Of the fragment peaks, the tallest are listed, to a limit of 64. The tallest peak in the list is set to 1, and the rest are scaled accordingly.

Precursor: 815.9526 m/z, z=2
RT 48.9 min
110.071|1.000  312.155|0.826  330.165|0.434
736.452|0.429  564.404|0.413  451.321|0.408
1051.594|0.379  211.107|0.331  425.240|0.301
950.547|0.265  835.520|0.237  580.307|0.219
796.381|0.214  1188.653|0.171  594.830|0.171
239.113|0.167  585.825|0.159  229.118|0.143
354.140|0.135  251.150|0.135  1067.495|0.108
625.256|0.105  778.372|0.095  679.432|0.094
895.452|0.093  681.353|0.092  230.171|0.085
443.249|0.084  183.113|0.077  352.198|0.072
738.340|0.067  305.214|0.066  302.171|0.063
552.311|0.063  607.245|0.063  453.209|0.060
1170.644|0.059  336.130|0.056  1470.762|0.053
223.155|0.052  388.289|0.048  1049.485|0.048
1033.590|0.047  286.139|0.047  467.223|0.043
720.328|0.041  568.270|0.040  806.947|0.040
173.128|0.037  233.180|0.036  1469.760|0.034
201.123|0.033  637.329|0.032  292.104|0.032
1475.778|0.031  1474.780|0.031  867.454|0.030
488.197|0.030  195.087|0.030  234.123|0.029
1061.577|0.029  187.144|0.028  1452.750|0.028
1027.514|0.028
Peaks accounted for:
  110.071 immonium H
  201.123 a2
  211.107 b2-18
  223.155 int. LH-28
  229.118 b2
  239.113 int. HT
  251.150 int. LH
  286.139 int. GDI
  302.171 a3
  305.214 tag ion
  312.155 b3-18
  330.165 b3
  336.130 int. HTD-18
  352.198 int. TLH
  354.140 int. HTD
  425.240 b4-18
  443.249 b4
  451.321 y1
  453.209 int. HTDV
  467.223 int. LHTD
  552.311 a5
  564.404 y2
  580.307 b5
  585.825 y8-18^2+
  594.830 y8^2+
  679.432 y3
  681.353 b6
  736.452 y4
  778.372 b7-18
  796.381 b7
  806.947 p-18^2+
  835.520 y5
  867.454 a8
  895.452 b8
  950.547 y6
  1033.590 y7-18
  1049.485 b10-18
  1051.594 y7
  1067.495 b10
  1170.644 y8-18
  1188.653 y8
Candidates, best first: {"(+42.01)-SVTLHTDVGDIK(+304.21)": "very high"}
Mods: acetylation on the N-terminus and a TMTpro tag on K12
Elemental formula: C65[13C]7H120N16[15N]2O24
Calculated monoisotopic mass: 1629.8898 Da
Bonds covered: 10 of 11
Source protein: Peptidyl-prolyl cis-trans isomerase-like 3 (PPIL3, Q9H2H8)
Location: 2-13
Residues the ladder does not order: S1-V2

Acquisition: This one is from Homo sapiens. Experimental condition: material: cells. Proteins were subjected to digestion with trypsin. Dissociation method: HCD.